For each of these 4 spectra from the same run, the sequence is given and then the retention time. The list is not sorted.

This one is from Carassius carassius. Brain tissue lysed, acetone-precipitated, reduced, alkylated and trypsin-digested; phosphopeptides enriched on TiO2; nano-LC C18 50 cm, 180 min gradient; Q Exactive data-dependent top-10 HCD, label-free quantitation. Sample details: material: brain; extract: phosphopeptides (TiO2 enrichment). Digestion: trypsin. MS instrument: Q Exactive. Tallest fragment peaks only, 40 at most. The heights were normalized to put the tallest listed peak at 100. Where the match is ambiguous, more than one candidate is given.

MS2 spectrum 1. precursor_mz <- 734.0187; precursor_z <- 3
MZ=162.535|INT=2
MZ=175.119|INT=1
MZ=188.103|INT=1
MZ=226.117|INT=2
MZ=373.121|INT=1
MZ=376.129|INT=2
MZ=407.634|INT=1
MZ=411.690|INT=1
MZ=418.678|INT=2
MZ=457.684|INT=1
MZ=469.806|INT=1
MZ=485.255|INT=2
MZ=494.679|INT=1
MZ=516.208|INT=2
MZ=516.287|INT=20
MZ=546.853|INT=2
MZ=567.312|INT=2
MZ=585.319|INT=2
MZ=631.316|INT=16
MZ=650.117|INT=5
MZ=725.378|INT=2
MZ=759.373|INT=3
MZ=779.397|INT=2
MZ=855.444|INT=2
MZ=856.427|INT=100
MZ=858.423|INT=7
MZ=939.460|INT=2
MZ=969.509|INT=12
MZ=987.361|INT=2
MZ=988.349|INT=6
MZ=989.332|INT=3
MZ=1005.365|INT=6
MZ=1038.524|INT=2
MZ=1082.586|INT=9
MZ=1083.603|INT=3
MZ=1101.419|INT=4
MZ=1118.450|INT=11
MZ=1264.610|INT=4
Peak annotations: [(175.119, "y1 +R"), (516.287, "y4 +QVN"), (631.316, "y5 +N[Deamidated]"), (759.373, "y6 +Q"), (856.427, "y7 +P"), (969.509, "y8 +I"), (485.255, "y8^2"), (1082.586, "y9 +I"), (516.208, "b5"), (1005.365, "b9"), (1118.450, "b10 +I"), (987.361, "b9-H2O"), (988.349, "b9-NH3"), (1101.419, "b10-NH3"), (188.103, "a2"), (226.117, "int(PQ)"), (376.129, "int(SC[Carbamidomethyl]Q)")]
Match: NTNDANSC[Carbamidomethyl]QIIIPQN[Deamidated]QVNR
Chance of being right: 95%
Recorded at 67.1 min

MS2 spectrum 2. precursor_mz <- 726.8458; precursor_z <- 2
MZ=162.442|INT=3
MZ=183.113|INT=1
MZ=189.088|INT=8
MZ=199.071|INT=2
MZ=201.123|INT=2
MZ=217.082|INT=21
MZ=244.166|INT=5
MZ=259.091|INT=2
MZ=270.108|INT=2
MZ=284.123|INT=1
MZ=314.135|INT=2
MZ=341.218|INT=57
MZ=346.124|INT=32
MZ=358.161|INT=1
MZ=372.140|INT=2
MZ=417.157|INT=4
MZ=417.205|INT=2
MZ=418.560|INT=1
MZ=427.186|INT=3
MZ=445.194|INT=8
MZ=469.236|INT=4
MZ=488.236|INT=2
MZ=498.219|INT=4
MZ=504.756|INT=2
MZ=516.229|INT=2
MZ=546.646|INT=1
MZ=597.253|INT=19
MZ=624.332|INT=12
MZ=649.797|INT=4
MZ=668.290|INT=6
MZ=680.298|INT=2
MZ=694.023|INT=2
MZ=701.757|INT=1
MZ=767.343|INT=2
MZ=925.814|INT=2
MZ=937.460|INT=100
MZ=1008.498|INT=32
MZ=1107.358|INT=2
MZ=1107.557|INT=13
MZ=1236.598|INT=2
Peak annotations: [(244.166, "y2 +PK"), (341.218, "y3 +P"), (624.332, "y6 +PAD"), (937.460, "y9 +PSE"), (469.236, "y9^2"), (1008.498, "y10 +A"), (504.756, "y10^2"), (1107.557, "y11 +V"), (1236.598, "y12 +E"), (217.082, "b2 +SE"), (346.124, "b3 +E"), (445.194, "b4 +V"), (516.229, "b5 +A"), (199.071, "b2-H2O"), (427.186, "b4-H2O"), (498.219, "b5-H2O"), (189.088, "a2"), (488.236, "a5"), (259.091, "int(EE)"), (284.123, "int(PAD)"), (314.135, "int(PSE)"), (358.161, "int(EEV)"), (597.253, "int(PSEPAD)")]
Match: SEEVAPSEPADPPK
Chance of being right: 99%
Recorded at 25.8 min

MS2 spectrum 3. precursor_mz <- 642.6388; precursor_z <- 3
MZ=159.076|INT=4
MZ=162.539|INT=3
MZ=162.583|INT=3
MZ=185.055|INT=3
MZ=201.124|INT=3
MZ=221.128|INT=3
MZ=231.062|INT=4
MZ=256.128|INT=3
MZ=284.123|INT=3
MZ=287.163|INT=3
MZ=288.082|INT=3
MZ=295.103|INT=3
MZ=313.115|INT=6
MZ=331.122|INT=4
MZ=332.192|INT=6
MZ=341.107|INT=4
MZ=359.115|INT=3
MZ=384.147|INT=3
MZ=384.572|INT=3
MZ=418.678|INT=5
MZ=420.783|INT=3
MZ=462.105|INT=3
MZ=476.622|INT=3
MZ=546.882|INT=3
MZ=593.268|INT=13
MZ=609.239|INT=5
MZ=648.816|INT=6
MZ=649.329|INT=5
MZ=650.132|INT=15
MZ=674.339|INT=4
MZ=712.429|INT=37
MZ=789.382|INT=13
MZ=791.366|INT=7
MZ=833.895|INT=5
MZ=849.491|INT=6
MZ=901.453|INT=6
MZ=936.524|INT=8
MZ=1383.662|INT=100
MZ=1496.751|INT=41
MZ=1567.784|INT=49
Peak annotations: [(332.192, "y3 +GQK"), (712.429, "y7"), (849.491, "y8 +H"), (936.524, "y9 +S"), (648.816, "y12^2 +C[Carbamidomethyl]EA"), (1383.662, "y13 +S"), (1496.751, "y14 +L"), (1567.784, "y15 +A"), (231.062, "b2 +DN[Deamidated]"), (288.082, "b3 +G"), (359.115, "b4 +A"), (341.107, "b4-H2O"), (331.122, "a4"), (159.076, "int(AS)"), (201.124, "int(LS)")]
Match: DN[Deamidated]GAALSC[Carbamidomethyl]EASHPALVGQK
Chance of being right: 98%
Recorded at 52.9 min

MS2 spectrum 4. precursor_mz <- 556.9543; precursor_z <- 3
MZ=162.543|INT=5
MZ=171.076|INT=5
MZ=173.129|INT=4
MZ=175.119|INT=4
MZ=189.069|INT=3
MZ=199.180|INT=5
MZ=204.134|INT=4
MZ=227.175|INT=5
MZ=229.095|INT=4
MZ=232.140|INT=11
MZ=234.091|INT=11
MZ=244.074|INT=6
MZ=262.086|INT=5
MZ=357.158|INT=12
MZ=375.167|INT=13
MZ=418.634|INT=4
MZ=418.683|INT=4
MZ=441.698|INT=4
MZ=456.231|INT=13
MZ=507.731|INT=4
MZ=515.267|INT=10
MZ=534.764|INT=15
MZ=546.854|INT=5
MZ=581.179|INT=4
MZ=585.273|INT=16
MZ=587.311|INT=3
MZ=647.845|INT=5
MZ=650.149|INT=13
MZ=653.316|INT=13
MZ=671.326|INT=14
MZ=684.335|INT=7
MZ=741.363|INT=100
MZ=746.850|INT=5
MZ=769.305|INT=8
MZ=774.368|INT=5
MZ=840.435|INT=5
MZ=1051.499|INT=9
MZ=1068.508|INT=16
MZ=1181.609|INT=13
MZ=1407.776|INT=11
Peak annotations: [(175.119, "y1 +R"), (232.140, "y2 +G"), (456.231, "y4 +HS"), (585.273, "y5 +E"), (684.335, "y6 +V"), (741.363, "y7 +G"), (840.435, "y8 +V"), (1068.508, "y10 +NN"), (534.764, "y10^2"), (1181.609, "y11 +I"), (647.845, "y12^2 +L"), (1407.776, "y13 +L"), (262.086, "b2 +C[Carbamidomethyl]T"), (375.167, "b3 +L"), (1051.499, "y10-NH3"), (244.074, "b2-H2O"), (357.158, "b3-H2O"), (234.091, "a2"), (199.180, "int(LL-CO)"), (227.175, "int(LL)"), (229.095, "int(NN)")]
Match: C[Carbamidomethyl]TLLINNVGVEHSGR
Chance of being right: 99%
Recorded at 53.5 min